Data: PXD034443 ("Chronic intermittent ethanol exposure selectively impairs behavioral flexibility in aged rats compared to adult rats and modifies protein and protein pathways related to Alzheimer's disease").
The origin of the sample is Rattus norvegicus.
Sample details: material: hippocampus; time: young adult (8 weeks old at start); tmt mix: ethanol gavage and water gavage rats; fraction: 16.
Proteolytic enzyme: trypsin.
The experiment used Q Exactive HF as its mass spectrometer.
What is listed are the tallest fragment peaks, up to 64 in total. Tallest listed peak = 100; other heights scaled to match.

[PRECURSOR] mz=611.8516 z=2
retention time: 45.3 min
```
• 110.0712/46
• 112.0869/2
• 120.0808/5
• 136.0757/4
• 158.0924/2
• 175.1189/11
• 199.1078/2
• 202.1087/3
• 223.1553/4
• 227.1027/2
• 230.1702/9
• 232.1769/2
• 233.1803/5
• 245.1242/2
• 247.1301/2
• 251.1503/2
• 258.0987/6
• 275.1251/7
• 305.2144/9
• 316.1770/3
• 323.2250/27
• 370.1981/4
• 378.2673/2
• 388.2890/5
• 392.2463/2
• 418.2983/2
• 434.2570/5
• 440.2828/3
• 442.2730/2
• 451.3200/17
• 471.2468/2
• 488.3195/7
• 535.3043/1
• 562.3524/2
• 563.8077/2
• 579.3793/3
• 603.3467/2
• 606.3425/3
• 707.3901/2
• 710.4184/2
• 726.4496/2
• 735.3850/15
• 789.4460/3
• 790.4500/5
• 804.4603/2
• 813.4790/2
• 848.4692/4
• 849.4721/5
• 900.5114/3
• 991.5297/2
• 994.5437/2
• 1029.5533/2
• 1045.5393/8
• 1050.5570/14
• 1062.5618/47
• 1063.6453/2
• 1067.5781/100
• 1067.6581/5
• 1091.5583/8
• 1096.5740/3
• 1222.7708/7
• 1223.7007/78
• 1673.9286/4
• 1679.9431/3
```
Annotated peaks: 175.1189: y1; 488.3195: y4; 789.4460: y7; 434.2570: b1; 535.3043: b2; 606.3425: b3; 735.3850: b4; 848.4692: b5; 158.0924: y1-NH3; 245.1242: y2-NH3; 707.3901: a4; 112.0869: immonium R-NH3; 305.2144: tag ion
Possible sequences: {"(tmtpro)-ETAELLSR": "90%"}
Modifications: a TMTpro tag on the N-terminus | Molecular formula: C46[13C]7H92N12[15N]2O18 | Mass error: -0.3 ppm | Bonds covered: 6 of 7 | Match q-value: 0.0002 | Protein's organism: Rattus norvegicus | Observed mass: 1221.689 Da | Order not fixed by the main ion series: L6-S7